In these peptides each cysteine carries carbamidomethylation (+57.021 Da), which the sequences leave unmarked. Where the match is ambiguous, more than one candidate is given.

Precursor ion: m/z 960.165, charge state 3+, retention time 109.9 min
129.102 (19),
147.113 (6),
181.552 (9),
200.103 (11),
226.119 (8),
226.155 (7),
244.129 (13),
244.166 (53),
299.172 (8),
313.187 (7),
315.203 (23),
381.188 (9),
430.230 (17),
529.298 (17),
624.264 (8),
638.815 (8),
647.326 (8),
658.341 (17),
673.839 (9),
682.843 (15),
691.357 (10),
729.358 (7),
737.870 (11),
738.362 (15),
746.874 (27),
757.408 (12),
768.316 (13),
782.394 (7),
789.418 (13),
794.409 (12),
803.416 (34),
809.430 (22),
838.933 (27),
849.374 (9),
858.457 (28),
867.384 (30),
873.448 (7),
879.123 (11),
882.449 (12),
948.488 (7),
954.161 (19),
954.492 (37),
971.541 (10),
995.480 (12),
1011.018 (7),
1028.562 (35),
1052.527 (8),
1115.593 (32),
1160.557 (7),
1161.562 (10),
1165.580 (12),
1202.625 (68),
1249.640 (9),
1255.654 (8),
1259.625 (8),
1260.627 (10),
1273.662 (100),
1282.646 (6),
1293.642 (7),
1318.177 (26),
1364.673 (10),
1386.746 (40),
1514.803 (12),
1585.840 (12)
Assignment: KN[+0.9840]HEEEVKGLQAQIASSGLTVEVDAPK (prob. 95%)
Mods: deamidation on N2
Theoretical neutral mass: 2877.4720 Da
Bond coverage: 22 of 26
Protein: Keratin, type I cytoskeletal 18 (KRT18, P05783)
Residues whose order the peaks leave open: K1-N2, G9-L10
Peak assignments: y1 at 147.113, y2 at 244.166, y3 at 315.203, y4 at 430.230, y5 at 529.298, y6 at 658.341, y7 at 757.408, y8 at 858.457, y9 at 971.541, y10 at 1028.562, y11 at 1115.593, y12 at 1202.625, y13 at 1273.662, y14 at 1386.746, y15 at 1514.803, y16 at 1585.840, y25+++ at 879.123, b2 at 244.129, b3 at 381.188, b6 at 768.316, b7 at 867.384, b8 at 995.480, b10 at 1165.580, b11 at 1293.642, b11++ at 647.326, b12 at 1364.673, b12++ at 682.843, b13++ at 746.874, b14++ at 803.416, b15++ at 838.933, b16++ at 882.449, b19++ at 1011.018, b24++ at 1282.646, y1-H2O at 129.102, y2-H2O at 226.155, y13-H2O at 1255.654, b2-H2O at 226.119, b7-H2O at 849.374, b11-NH3++ at 638.815, b12-H2O++ at 673.839, b13-H2O++ at 737.870, b13-NH3++ at 738.362, b14-H2O++ at 794.409, b16-H2O++ at 873.448, b20-H2O++ at 1052.527, parent-H2O+++ at 954.161, internal QA at 200.103, internal GLQ at 299.172, internal LQA at 313.187, parent-H2O+++ 13C at 954.492

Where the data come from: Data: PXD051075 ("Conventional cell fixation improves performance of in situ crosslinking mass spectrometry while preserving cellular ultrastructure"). Species listed for the study: Escherichia coli and Homo sapiens. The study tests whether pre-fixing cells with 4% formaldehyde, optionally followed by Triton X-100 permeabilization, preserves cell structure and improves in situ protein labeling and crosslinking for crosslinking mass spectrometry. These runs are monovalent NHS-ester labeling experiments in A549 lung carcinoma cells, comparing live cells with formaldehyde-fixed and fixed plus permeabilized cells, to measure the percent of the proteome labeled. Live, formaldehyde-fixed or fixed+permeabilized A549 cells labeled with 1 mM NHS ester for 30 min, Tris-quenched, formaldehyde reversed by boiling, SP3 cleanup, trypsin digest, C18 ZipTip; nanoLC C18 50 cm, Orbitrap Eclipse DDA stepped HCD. Recorded for this sample: strain: A549; material: cells; treatment: no fixation; dose: 1 mM labeling reagent; time: 30 min labeling; medium: Ham's F-12K with 10% FBS. The enzyme used for digestion was trypsin. Measured on Orbitrap Eclipse (HCD).